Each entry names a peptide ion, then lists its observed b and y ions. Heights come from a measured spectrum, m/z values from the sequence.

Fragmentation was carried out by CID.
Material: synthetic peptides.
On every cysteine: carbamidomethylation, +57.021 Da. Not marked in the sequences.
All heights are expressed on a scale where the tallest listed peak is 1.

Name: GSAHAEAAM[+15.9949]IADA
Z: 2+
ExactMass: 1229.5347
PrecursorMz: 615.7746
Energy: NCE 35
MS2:
276.1190 : 0.03 [y(3)]
353.1568 : 0.08 [b(4)]
389.2031 : 0.22 [y(4)]
421.6767 : 0.39 [b(9)²⁺]
424.1939 : 0.06 [b(5)]
478.2187 : 0.31 [b(10)²⁺]
513.7373 : 0.47 [b(11)²⁺]
536.2385 : 0.81 [y(5)]
553.2365 : 0.33 [b(6)]
571.2507 : 0.58 [b(12)²⁺]
607.2756 : 0.39 [y(6)]
624.2736 : 0.31 [b(7)]
678.3127 : 0.14 [y(7)]
695.3107 : 0.61 [b(8)]
807.3553 : 0.03 [y(8)]
842.3461 : 1.00 [b(9)]
878.3924 : 0.03 [y(9)]
955.4302 : 0.17 [b(10)]
1026.4673 : 0.11 [b(11)]
//

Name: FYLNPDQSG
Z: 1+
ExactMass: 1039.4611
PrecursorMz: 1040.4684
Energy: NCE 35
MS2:
503.2096 : 1.00 [y(5)]
538.2660 : 0.10 [b(4)]
617.2526 : 0.34 [y(6)]
730.3366 : 0.14 [y(7)]
750.3457 : 0.15 [b(6)]
878.4043 : 0.42 [b(7)]
893.4000 : 0.03 [y(8)]
965.4363 : 0.50 [b(8)]
//

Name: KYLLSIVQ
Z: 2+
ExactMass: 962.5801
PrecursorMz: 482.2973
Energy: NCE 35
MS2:
147.0764 : 0.23 [y(1)]
246.1448 : 0.27 [y(2)]
292.1656 : 0.03 [b(2)]
359.2289 : 0.13 [y(3)]
405.2496 : 0.14 [b(3)]
409.2627 : 0.09 [b(7)²⁺]
446.2609 : 0.40 [y(4)]
518.3337 : 0.46 [b(4)]
559.3450 : 0.13 [y(5)]
605.3657 : 0.17 [b(5)]
672.4291 : 0.04 [y(6)]
718.4498 : 0.36 [b(6)]
817.5182 : 1.00 [b(7)]
//

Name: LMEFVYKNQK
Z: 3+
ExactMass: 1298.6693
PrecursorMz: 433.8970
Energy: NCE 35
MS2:
245.1318 : 0.04 [b(2)]
390.2242 : 0.02 [y(6)²⁺]
463.7584 : 0.04 [y(7)²⁺]
528.2797 : 1.00 [y(8)²⁺]
593.7999 : 0.73 [y(9)²⁺]
680.3726 : 0.01 [y(5)]
//

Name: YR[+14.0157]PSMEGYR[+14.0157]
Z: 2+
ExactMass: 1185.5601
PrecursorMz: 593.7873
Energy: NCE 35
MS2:
189.1346 : 0.08 [y(1)]
334.1874 : 0.12 [b(2)]
335.1549 : 0.02 [y(5)²⁺]
378.6709 : 0.01 [y(6)²⁺]
409.2194 : 0.34 [y(3)]
418.1920 : 0.02 [b(7)²⁺]
427.1973 : 0.10 [y(7)²⁺]
499.7237 : 0.02 [b(8)²⁺]
512.2557 : 0.03 [y(8)²⁺]
518.2722 : 0.02 [b(4)]
538.2620 : 0.03 [y(4)]
649.3126 : 0.04 [b(5)]
669.3025 : 0.05 [y(5)]
756.3345 : 0.07 [y(6)]
778.3552 : 0.34 [b(6)]
835.3767 : 0.14 [b(7)]
853.3873 : 1.00 [y(7)]
998.4400 : 0.25 [b(8)]
//

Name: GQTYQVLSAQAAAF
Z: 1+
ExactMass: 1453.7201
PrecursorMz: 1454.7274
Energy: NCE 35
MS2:
778.4094 : 0.01 [y(8)]
790.4094 : 0.07 [b(7)]
877.4778 : 0.06 [y(9)]
948.4785 : 0.14 [b(9)]
1005.5364 : 0.01 [y(10)]
1076.5371 : 0.12 [b(10)]
1147.5742 : 0.36 [b(11)]
1218.6113 : 0.48 [b(12)]
1289.6484 : 1.00 [b(13)]
//

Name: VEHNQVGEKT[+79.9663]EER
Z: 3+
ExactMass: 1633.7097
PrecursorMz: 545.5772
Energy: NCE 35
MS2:
175.1190 : 0.10 [y(1)]
229.1183 : 0.14 [b(2)]
240.6137 : 0.02 [b(4)²⁺]
304.1616 : 0.26 [y(2)]
354.1772 : 0.02 [b(6)²⁺]
366.1772 : 0.12 [b(3)]
371.6602 : 0.07 [y(5)²⁺]
433.2041 : 0.12 [y(3)]
436.1815 : 0.05 [y(6)²⁺]
447.2092 : 0.02 [b(8)²⁺]
464.6922 : 0.17 [y(7)²⁺]
480.2201 : 0.17 [b(4)]
511.2567 : 0.10 [b(9)²⁺]
514.2264 : 0.14 [y(8)²⁺]
578.2557 : 0.10 [y(9)²⁺]
601.7637 : 0.05 [b(10)²⁺]
608.2787 : 0.19 [b(5)]
614.2181 : 0.05 [y(4)]
635.2772 : 0.33 [y(10)²⁺]
666.2850 : 0.10 [b(11)²⁺]
703.8066 : 1.00 [y(11)²⁺]
707.3471 : 0.12 [b(6)]
730.8063 : 0.10 [b(12)²⁺]
742.3131 : 0.05 [y(5)]
764.3686 : 0.05 [b(7)]
768.3279 : 0.02 [y(12)²⁺]
893.4112 : 0.07 [b(8)]
928.3772 : 0.05 [y(7)]
1021.5061 : 0.02 [b(9)]
//

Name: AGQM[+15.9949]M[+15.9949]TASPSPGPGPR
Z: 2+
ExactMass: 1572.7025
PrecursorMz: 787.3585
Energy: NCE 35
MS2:
329.1932 : 0.01 [y(3)]
404.1598 : 0.04 [b(4)]
426.2459 : 0.07 [y(4)]
483.2674 : 0.05 [y(5)]
551.1953 : 0.05 [b(5)]
580.3202 : 0.59 [y(6)]
585.7822 : 0.02 [y(12)²⁺]
652.2429 : 0.08 [b(6)]
659.2999 : 0.23 [y(13)²⁺]
667.3522 : 0.07 [y(7)]
723.2800 : 0.80 [b(7)]
751.8400 : 0.11 [y(15)²⁺]
764.4050 : 1.00 [y(8)]
810.3121 : 0.12 [b(8)]
851.4370 : 0.66 [y(9)]
907.3648 : 0.02 [b(9)]
922.4741 : 0.18 [y(10)]
994.3969 : 0.20 [b(10)]
1023.5218 : 0.12 [y(11)]
1148.4711 : 0.03 [b(12)]
1170.5571 : 0.06 [y(12)]
//

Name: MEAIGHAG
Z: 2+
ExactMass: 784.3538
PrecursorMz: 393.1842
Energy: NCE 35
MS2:
261.0904 : 0.62 [b(2)]
320.1496 : 0.02 [b(6)²⁺]
327.6639 : 0.01 [y(7)²⁺]
332.1275 : 0.16 [b(3)]
341.1568 : 0.24 [y(4)]
355.6682 : 0.09 [b(7)²⁺]
445.2115 : 0.08 [b(4)]
454.2408 : 0.15 [y(5)]
525.2780 : 1.00 [y(6)]
639.2919 : 0.03 [b(6)]
654.3206 : 0.18 [y(7)]
//

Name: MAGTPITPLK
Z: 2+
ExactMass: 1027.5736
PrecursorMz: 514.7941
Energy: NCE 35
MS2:
203.0849 : 0.13 [b(2)]
260.1969 : 0.06 [y(2)]
334.7207 : 0.04 [y(6)²⁺]
357.2496 : 0.08 [y(3)]
361.1540 : 0.41 [b(4)]
449.2738 : 0.02 [y(9)²⁺]
458.2068 : 0.05 [b(5)]
571.2908 : 0.03 [b(6)]
668.4341 : 1.00 [y(6)]
672.3385 : 0.03 [b(7)]
769.3913 : 0.04 [b(8)]
826.5033 : 0.34 [y(8)]
882.4753 : 0.04 [b(9)]
897.5404 : 0.08 [y(9)]
//

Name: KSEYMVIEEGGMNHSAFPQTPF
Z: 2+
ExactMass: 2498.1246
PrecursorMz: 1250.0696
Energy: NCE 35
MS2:
364.1867 : 0.03 [y(3)]
508.2402 : 0.01 [b(4)]
589.2980 : 0.29 [y(5)]
639.2807 : 0.03 [b(5)]
736.3665 : 0.10 [y(6)]
738.3491 : 0.12 [b(6)]
803.3554 : 0.02 [b(14)²⁺]
807.4036 : 0.01 [y(7)]
824.8566 : 0.01 [y(15)²⁺]
851.4332 : 0.14 [b(7)]
881.3987 : 0.01 [y(16)²⁺]
882.3900 : 0.04 [b(16)²⁺]
894.4356 : 0.02 [y(8)]
930.9329 : 0.04 [y(17)²⁺]
955.9242 : 0.11 [b(17)²⁺]
980.4758 : 0.12 [b(8)]
996.4531 : 0.12 [y(18)²⁺]
1004.4506 : 0.04 [b(18)²⁺]
1031.4945 : 0.06 [y(9)]
1068.4799 : 0.28 [b(19)²⁺]
1077.9847 : 0.08 [y(19)²⁺]
1109.5183 : 0.59 [b(9)]
1119.0037 : 0.92 [b(20)²⁺]
1145.5375 : 0.09 [y(10)]
1167.5302 : 0.35 [b(21)²⁺]
1186.0221 : 0.05 [y(21)²⁺]
1223.5613 : 0.06 [b(11)]
1276.5779 : 0.02 [y(11)]
1333.5994 : 0.06 [y(12)]
1354.6018 : 0.07 [b(12)]
1390.6208 : 0.22 [y(13)]
1468.6447 : 0.05 [b(13)]
1519.6635 : 0.13 [y(14)]
1605.7036 : 0.10 [b(14)]
1648.7061 : 0.15 [y(15)]
1692.7356 : 0.06 [b(15)]
1761.7900 : 0.16 [y(16)]
1763.7727 : 0.20 [b(16)]
1860.8585 : 0.05 [y(17)]
1910.8412 : 1.00 [b(17)]
1991.8990 : 0.03 [y(18)]
//